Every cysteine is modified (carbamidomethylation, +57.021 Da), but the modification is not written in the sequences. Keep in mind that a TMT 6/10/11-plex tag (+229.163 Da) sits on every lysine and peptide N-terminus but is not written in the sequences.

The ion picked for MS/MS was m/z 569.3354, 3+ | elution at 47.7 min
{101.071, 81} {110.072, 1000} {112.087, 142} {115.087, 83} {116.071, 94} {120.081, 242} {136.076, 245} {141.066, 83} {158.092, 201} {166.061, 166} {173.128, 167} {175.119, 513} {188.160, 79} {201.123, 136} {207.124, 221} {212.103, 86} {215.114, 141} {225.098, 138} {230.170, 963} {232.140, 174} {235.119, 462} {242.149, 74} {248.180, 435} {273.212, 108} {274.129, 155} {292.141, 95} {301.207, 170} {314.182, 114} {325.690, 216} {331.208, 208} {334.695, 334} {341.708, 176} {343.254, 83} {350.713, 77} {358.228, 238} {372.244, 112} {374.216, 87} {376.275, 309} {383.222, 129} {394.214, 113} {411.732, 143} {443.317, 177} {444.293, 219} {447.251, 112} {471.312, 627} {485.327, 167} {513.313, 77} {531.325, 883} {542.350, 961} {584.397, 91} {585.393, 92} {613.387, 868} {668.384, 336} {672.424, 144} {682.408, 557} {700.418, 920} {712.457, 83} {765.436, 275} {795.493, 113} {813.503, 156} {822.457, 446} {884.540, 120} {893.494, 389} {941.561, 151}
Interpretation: AGLAASLAGPHSIVGR
Assignment confidence: almost certain, 99%
Modified residues: only the fixed ones; Theoretical neutral mass: 1704.9838 Da; Mass error: +0.3 ppm; Share of listed intensity explained: 82%; Cleavages seen: 15 of 15; Protein: Extracellular superoxide dismutase [Cu-Zn] (SOD3, P08294); Protein's organism: Homo sapiens; Precursor neutral mass: 1704.984 Da; Order taken from the database: none
Marked peaks: 110.072: H immonium, 112.087: R-NH3 immonium, 158.092: y1-NH3, 173.128: internal SL-CO, 175.119: y1, 201.123: internal SL, 207.124: internal PH-CO, 215.114: y2-NH3, 225.098: internal HS, 230.170: tag ion, 232.140: y2, 235.119: internal PH, 242.149: internal GLA, 273.212: a1, 292.141: internal GPH, 301.207: b1, 314.182: y3-NH3, 325.690: y6-H2O++, 331.208: y3, 334.695: y6++, 358.228: b2, 374.216: y7-H2O++, 383.222: y7++, 411.732: y8++, 443.317: a3, 444.293: y4, 447.251: y9++, 471.312: b3, 513.313: y5-H2O, 531.325: y5, 542.350: b4, 585.393: a5, 613.387: b5, 668.384: y6, 672.424: a6, 682.408: b6-H2O, 700.418: b6, 765.436: y7, 795.493: b7-H2O, 813.503: b7, 822.457: y8, 884.540: b8, 893.494: y9, 941.561: b9

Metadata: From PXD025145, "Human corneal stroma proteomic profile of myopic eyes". The sample was taken from Homo sapiens. Cross-sectional case-control study comparing the corneal stroma proteome of eyes with low versus high myopia, using lenticules removed during small incision lenticule extraction surgery. Nine eyes per group were pooled into three mixtures per group, labelled with TMT and analysed together in one multiplex split into fractions; key proteins were validated by PRM. The sample: run type: fraction series; material: corneal stroma tissue (surgical lenticule); clinical group: myopia; tmt channels: low myopia (3 pools) and high myopia (3 pools); fraction: fraction 14. Peptides were generated by digestion with trypsin. Recorded with HCD fragmentation (instrument: Q Exactive).